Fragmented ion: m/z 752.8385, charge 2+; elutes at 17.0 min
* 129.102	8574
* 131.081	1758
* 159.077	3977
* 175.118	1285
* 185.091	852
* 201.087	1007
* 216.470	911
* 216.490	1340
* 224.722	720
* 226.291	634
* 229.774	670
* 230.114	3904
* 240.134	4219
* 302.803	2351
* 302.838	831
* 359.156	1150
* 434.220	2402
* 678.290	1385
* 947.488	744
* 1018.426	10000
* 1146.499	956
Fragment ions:
ion	m/z
a(2)	131.081
b(2)	159.077
y(1)	175.118
internal AE	201.087
b(3)	230.114
b(4)	359.156
y(3)	434.220
y(5)	678.290
y(8)	1018.426
Assignment: SAAEKPQDEDC[Carbamidomethyl]VR (confidence 99%)
PTMs: carbamidomethylation on C11
Share of listed intensity explained: 54%
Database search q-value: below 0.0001
Source protein: Exoribonuclease 2 (rnb, B4EW02)
Residues: 522-534
Order not fixed by the main ion series: S1-A2, P6-D8, E9-D10, C11-V12

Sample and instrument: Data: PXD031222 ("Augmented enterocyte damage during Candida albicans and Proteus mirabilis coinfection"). Organisms in this study: Candida albicans and Proteus mirabilis HI4320. Recorded for this sample: strain: HI4320; medium: KBM cell culture medium; treatment: none (unconditioned medium); time: 5 h. The protease used was trypsin. Which instrument? Q Exactive HF.